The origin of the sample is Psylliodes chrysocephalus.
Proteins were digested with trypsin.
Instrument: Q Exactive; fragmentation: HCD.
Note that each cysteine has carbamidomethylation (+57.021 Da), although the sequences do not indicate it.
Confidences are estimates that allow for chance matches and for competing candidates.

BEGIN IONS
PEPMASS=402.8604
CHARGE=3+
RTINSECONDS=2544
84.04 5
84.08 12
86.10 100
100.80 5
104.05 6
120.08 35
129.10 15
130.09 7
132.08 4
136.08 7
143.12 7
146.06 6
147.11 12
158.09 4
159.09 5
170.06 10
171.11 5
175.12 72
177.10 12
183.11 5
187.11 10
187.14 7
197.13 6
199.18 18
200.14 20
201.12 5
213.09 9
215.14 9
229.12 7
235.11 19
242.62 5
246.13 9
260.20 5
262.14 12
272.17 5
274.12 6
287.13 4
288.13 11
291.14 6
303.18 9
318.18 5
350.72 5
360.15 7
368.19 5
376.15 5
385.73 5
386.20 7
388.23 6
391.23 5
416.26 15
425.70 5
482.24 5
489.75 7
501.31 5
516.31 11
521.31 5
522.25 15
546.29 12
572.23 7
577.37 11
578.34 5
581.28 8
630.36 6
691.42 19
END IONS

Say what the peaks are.
147.11	y1
262.14	y2
522.25	y4
360.15	b3
572.23	b5
129.10	y1-H2O
130.09	y1-NH3
235.11	a2
376.15	int PYD
84.08	immonium K-NH3
86.10	immonium L/I
120.08	immonium F
136.08	immonium Y

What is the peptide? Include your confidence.
FDPDPLPYDK 99%

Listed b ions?
b3 and b5.

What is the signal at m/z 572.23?
Peak m/z 572.23 -> b5: the first 5 residues (FDPDP), charge 1+.

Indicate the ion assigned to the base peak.
The ion immonium L/I accounts for m/z 86.10: the immonium ion of leucine or isoleucine.